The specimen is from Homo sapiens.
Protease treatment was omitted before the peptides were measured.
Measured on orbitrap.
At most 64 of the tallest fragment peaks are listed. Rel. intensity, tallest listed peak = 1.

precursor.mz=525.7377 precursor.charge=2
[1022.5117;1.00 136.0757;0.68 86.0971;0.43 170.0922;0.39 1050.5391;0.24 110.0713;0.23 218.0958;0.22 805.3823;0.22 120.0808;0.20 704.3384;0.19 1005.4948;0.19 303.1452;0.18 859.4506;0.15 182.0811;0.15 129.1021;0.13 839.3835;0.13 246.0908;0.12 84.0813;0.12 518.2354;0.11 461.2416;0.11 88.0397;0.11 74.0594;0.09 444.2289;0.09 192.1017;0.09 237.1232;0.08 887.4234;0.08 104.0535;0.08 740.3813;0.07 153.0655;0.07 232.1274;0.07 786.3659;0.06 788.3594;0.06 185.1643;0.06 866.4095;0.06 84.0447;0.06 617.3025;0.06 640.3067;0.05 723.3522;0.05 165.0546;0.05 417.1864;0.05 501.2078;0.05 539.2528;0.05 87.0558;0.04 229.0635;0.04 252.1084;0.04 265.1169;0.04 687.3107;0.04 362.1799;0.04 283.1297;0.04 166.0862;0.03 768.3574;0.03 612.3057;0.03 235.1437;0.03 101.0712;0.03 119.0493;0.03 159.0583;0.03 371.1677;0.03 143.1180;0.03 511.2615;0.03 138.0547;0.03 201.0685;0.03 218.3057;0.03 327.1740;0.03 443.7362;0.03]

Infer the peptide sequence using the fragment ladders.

The neutral mass is 1049.461 Da for the 2+ precursor at m/z 525.7377.

We read the y series from the C-terminus, starting from water plus a proton (19.018):
y1 166.0862: +147.0684 = F
y2 303.1452: +137.0590 = H
y3 417.1864: +114.0412 = N
y4 518.2354: +101.0490 = T
y5 617.3025: +99.0671 = V
y6 704.3384: +87.0359 = S
y7 805.3823: +101.0439 = T
From the final y ion to the full peptide (MH+): 245.09 = a gap (could be M + N, in either order)

From these steps alone: <gap 245.09>TSVTNHF.

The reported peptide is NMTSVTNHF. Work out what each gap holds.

245.09: NM, 245.083 by calculation
Its calculated mass is 1049.460 Da, and the precursor gives 1049.461.

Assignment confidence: confident
Peak assignments: 74.0594 [immonium T]; 87.0558 [a1+]; 104.0535 [immonium M]; 110.0713 [immonium H]; 120.0808 [immonium F]; 166.0862 [y1+]; 218.0958 [a2+]; 229.0635 [b2-NH3+]; 246.0908 [b2+]; 303.1452 [y2+]; 417.1864 [y3+]; 501.2078 [y4-NH3+]; 518.2354 [y4+]; 617.3025 [y5+]; 687.3107 [y6-NH3+]; 704.3384 [y6+]; 788.3594 [y7-NH3+]; 805.3823 [y7+]